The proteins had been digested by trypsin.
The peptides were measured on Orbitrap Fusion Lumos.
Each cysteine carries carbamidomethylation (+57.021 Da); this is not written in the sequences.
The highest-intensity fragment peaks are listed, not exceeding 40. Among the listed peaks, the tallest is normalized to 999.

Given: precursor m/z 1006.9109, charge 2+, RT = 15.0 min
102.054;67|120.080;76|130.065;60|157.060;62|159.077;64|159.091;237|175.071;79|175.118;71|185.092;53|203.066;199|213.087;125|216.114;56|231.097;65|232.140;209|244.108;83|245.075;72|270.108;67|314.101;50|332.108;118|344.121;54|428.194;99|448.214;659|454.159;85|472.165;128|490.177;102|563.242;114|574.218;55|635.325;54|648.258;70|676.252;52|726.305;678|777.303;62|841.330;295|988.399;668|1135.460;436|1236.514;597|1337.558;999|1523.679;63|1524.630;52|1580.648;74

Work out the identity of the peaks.
- immonium E, 102.054
- immonium F, 120.080
- internal TG, 159.077
- immonium W, 159.091
- a2, 175.071
- y1, 175.118
- b2, 203.066
- internal ET-H2O, 213.087
- internal GW-CO, 216.114
- internal ET, 231.097
- y2, 232.140
- internal GW, 244.108
- internal DE, 245.075
- b3-H2O, 314.101
- b3, 332.108
- y4, 448.214
- b5-H2O, 472.165
- b5, 490.177
- y5, 563.242
- a6, 648.258
- b6, 676.252
- y6, 726.305
- b7, 777.303
- y7, 841.330
- y8, 988.399
- y9, 1135.460
- y10, 1236.514
- y11, 1337.558
- y13, 1580.648

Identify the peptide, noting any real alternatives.
1. SDETGWTTFFDYDSEGR - 99%

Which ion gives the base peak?
m/z 1337.558, ion y11, the last 11 residues (TTFFDYDSEGR), charge 1+.

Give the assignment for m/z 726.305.
The m/z 726.305 peak is y6, meaning the last 6 residues (YDSEGR), charge 1+.

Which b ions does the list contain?
b2, b3, b5, b6 and b7.

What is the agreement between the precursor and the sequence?
The theoretical m/z is 1006.9109, which gives an error of 0.0 ppm.